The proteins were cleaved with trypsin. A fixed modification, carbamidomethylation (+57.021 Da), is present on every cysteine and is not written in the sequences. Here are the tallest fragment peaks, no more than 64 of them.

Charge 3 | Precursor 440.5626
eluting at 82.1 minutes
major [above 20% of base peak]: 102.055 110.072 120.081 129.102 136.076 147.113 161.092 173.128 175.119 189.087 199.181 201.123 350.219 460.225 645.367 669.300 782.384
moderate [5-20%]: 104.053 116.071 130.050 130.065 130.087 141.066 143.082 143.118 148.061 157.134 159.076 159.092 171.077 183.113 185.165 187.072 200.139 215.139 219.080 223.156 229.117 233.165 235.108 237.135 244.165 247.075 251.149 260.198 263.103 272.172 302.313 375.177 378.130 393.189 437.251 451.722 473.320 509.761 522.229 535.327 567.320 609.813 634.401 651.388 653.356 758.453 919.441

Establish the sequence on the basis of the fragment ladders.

Precursor at m/z 440.5626 and 3+, hence neutral mass 1318.666 Da.

y series, C-terminal end first, starting from the mass of water plus a proton (19.018):
y1 175.119: +156.101 = R
y? 393.189: +218.070 = possibly A + M(+15.99), or M + S (order not shown)
y? 522.229: +129.040 = E
y? 669.300: +147.071 = F
y? 782.384: +113.084 = L/I
y? 919.441: +137.057 = H
Spacing between the final y ion and MH+: 400.23 = residues left unassigned

b series, read from the N-terminus, beginning at a proton (1.007):
b2 189.087: +188.080 = possibly G + M, or S + T (order not shown)
b? 651.388: +462.301 = residues left unassigned

Joining the ladders at b 189.087 and y 919.441: 212.15 = possibly L/I + V (order not shown)

Result: <188.080><212.15>HLFE<218.070>R, incomplete where a mass is shown. L = Leu or Ile.

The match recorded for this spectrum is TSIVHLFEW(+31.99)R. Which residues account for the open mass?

Gap 188.080 -> TS (188.080)
Gap 212.15 -> IV (212.152)
Gap 218.070 -> W(+31.99) (218.069)
Total: 1318.667 Da calculated, 1318.666 Da from the precursor.

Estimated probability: 90%
Fragment annotation:
* 175.12 = y1 +R
* 393.19 = y2 +W(+31.99)
* 522.23 = y3 +E
* 669.30 = y4 +F
* 782.38 = y5 +L
* 919.44 = y6 +H
* 460.23 = y6++
* 509.76 = y7++ +V
* 609.81 = y9++ +SI
* 189.09 = b2 +TS
* 651.39 = b6
* 375.18 = y2-H2O
* 171.08 = b2-H2O
* 161.09 = a2
* 350.22 = int IVH
* 437.25 = int SIVH
* 102.06 = imm. E
* 110.07 = imm. H
* 120.08 = imm. F
* 159.09 = imm. W